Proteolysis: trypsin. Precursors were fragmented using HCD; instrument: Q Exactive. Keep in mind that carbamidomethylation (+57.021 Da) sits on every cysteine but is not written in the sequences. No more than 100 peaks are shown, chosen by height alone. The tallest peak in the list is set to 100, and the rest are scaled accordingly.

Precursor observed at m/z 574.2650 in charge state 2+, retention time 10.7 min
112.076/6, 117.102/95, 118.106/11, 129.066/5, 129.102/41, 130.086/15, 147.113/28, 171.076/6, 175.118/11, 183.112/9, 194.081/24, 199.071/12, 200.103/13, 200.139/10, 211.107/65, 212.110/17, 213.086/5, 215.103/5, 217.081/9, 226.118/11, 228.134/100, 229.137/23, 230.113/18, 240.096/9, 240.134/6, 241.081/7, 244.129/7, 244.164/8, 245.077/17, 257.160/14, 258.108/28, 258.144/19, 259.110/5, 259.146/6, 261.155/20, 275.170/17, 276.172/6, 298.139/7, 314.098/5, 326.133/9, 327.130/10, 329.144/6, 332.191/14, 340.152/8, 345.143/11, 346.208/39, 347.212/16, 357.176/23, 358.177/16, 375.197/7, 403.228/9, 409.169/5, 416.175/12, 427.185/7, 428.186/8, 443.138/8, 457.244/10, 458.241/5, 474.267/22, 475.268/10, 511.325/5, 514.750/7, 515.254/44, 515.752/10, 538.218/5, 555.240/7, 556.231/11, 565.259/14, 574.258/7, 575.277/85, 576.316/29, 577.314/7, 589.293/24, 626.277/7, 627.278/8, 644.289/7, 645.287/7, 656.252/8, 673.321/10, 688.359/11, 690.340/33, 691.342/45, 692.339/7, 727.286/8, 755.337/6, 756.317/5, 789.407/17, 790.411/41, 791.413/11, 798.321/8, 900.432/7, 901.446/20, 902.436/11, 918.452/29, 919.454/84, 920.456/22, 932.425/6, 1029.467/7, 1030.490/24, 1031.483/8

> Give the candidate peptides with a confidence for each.
QSDEVDAAANK
Match confidence: 99%
Competing matches: none found

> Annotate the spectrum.
129.102: y1-H2O, 147.113: y1, 589.293: y6, 474.267: y5, 261.155: y2, 130.086: y1-NH3, 565.259: precursor-H2O++, 332.191: y3, 199.071: b2-NH3, 688.359: y7, 457.244: y5-NH3, 475.268: y5 iso1, 403.228: y4, 798.321: b8-H2O, 656.252: b6-H2O, 727.286: b7-H2O, 443.138: b4-NH3, 244.129: y2-NH3, 932.425: y9, 314.098: b3-NH3

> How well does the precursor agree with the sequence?
m/z calculated: 574.2649. Resulting error: +0.1 ppm.

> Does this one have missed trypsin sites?
None.